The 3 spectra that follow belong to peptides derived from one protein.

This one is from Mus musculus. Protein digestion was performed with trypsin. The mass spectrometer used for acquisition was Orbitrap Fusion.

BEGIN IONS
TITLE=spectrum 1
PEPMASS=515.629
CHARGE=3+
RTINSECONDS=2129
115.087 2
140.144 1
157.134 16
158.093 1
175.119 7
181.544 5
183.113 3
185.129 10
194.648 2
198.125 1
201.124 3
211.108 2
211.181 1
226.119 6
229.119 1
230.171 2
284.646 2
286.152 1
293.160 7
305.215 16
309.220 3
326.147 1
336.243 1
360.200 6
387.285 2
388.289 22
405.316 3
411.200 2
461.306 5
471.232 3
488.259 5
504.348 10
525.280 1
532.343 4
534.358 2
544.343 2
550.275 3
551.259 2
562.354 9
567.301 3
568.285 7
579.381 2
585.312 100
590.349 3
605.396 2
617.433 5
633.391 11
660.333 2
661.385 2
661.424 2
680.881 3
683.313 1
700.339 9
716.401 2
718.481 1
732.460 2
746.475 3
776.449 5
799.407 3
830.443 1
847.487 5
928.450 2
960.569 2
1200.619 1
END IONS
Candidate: IAK(+304.21)EVDPQGQR
Match confidence: confident, 99%
Peaks accounted for: 157.134 [a_2] | 158.093 [y_1-17] | 175.119 [y_1] | 185.129 [b_2] | 198.125 [PQ-28 internal] | 201.124 [EV-28 internal] | 211.108 [EV-18 internal] | 226.119 [PQ internal] | 229.119 [EV internal] | 284.646 [y_5-17(2+)] | 286.152 [y_2-17] | 293.160 [y_5(2+)] | 305.215 [whole tag] | 309.220 [b_3(2+)] | 360.200 [y_3] | 411.200 [PQGQ internal] | 471.232 [y_4-17] | 488.259 [y_4] | 504.348 [AK(+304.21) internal] | 534.358 [K(+304.21)E-28 internal] | 544.343 [K(+304.21)E-18 internal] | 562.354 [K(+304.21)E internal] | 568.285 [y_5-17] | 585.312 [y_5] | 617.433 [b_3] | 633.391 [AK(+304.21)E internal] | 661.424 [K(+304.21)EV internal] | 680.881 [y_9(2+)] | 683.313 [y_6-17] | 700.339 [y_6] | 716.401 [y_10(2+)] | 718.481 [a_4] | 732.460 [AK(+304.21)EV internal] | 746.475 [b_4] | 776.449 [K(+304.21)EVD internal] | 799.407 [y_7] | 928.450 [y_8] | 960.569 [b_6]

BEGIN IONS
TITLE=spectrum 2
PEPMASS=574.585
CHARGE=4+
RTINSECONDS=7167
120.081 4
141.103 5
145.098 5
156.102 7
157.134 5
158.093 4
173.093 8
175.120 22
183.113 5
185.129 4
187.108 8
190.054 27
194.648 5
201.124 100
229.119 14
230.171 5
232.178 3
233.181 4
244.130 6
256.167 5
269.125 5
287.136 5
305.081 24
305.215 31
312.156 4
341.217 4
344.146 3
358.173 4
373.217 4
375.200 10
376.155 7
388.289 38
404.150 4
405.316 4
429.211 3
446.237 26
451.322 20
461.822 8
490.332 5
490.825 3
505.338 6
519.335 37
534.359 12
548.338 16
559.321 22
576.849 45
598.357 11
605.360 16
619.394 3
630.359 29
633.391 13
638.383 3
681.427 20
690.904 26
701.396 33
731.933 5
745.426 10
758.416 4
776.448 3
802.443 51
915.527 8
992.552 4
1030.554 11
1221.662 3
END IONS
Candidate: DIDGK(+304.21)K(+304.21)DITAALAAER
Match confidence: confident, 99%
Peaks accounted for: 145.098 [TA-28 internal] | 157.134 [AL-28 internal] | 158.093 [y_1-17] | 173.093 [TA internal] | 175.120 [y_1] | 185.129 [AL internal] | 201.124 [a_2] | 229.119 [b_2] | 244.130 [TAA internal] | 256.167 [AAL internal] | 287.136 [y_2-17] | 305.215 [whole tag] | 344.146 [b_3] | 358.173 [y_3-17] | 375.200 [y_3] | 429.211 [y_4-17] | 446.237 [y_4] | 490.332 [GK(+304.21) internal] | 548.338 [K(+304.21)D internal] | 559.321 [y_5] | 605.360 [DGK(+304.21) internal] | 630.359 [y_6] | 633.391 [b_6(2+)] | 690.904 [b_7(2+)] | 701.396 [y_7] | 731.933 [y_11(2+)] | 802.443 [y_8] | 915.527 [y_9] | 1030.554 [y_10]

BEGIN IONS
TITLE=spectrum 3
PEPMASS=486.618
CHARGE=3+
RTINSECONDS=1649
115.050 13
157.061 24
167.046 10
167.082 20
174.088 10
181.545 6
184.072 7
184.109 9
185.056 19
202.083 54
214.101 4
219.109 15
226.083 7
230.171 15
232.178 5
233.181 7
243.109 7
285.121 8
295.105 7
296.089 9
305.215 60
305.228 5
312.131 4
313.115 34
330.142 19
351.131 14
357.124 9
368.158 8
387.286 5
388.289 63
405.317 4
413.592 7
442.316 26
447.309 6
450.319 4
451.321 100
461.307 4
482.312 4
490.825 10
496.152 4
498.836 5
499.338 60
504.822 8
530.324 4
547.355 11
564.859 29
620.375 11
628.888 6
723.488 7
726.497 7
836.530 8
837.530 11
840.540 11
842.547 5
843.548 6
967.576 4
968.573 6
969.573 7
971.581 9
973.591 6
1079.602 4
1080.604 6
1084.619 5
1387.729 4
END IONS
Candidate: SNQMNK(+304.21)K(+304.21)
Match confidence: confident, 99%
Peaks accounted for: 174.088 [a_2] | 184.072 [b_2-18] | 185.056 [b_2-17] | 202.083 [b_2] | 243.109 [NQ internal] | 305.215 [whole tag] | 312.131 [b_3-18] | 313.115 [b_3-17] | 330.142 [b_3] | 442.316 [y_2(2+)] | 451.321 [y_1] | 490.825 [y_3-17(2+)] | 499.338 [y_3(2+)] | 547.355 [NK(+304.21) internal] | 564.859 [y_4(2+)] | 620.375 [y_5-17(2+)] | 628.888 [y_5(2+)]

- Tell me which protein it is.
  Dynamin-1 (Dnm1, P39053).

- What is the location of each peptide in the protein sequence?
  IAKEVDPQGQR (189-199), DIDGKKDITAALAAER (241-256), SNQMNKK (503-509).

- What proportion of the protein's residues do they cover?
  covered=34; length=867 residues; coverage=4%